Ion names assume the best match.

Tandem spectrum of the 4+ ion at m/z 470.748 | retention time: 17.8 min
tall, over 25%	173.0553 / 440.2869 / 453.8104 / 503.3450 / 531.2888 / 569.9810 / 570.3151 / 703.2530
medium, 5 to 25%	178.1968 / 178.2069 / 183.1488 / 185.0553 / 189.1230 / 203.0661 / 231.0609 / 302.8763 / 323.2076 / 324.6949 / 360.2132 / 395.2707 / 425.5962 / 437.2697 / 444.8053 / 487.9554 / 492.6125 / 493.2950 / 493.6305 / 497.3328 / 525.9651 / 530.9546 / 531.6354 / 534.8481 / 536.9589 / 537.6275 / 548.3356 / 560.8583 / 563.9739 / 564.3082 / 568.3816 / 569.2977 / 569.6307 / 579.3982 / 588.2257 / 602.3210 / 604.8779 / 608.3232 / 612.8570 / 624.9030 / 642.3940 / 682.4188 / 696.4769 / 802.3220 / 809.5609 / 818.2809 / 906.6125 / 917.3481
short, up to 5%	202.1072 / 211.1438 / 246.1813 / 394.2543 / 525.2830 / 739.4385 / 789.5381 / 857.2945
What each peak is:
246.1813,y2+ +KV
440.2869,y4+ +PP
568.3816,y5+ +K
696.4769,y6+ +K
809.5609,y7+ +I
906.6125,y8+ +P
453.8104,y8++
302.8763,y8+++
503.3450,y9++ +V
560.8583,y10++ +D
624.9030,y11++ +K
682.4188,y12++ +D
739.4385,y13++ +N
493.2950,y13+++
531.6354,y14+++ +D
569.9810,y15+++ +D
608.3232,y16+++ +D
173.0553,b2+ +GD
857.2945,b8-H2O+
323.2076,int. KPP
493.6305,y13+++ iso1
570.3151,y15+++ iso1
Possible identities:
#1 GDDDNDKDVPIKKPPKV (very high, 99%)
Chemical formula: C81H134N22O29
Monoisotopic mass: 1878.9687 Da
Share of listed intensity explained: 53%
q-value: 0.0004
Protein's organism: Physcomitrium patens

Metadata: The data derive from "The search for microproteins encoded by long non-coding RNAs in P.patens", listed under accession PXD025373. The material is from Physcomitrium patens. Experimental condition: material: gametophore; extract: endogenous peptides. These peptides were analyzed without prior protease digestion. These are HCD spectra acquired on Q Exactive HF.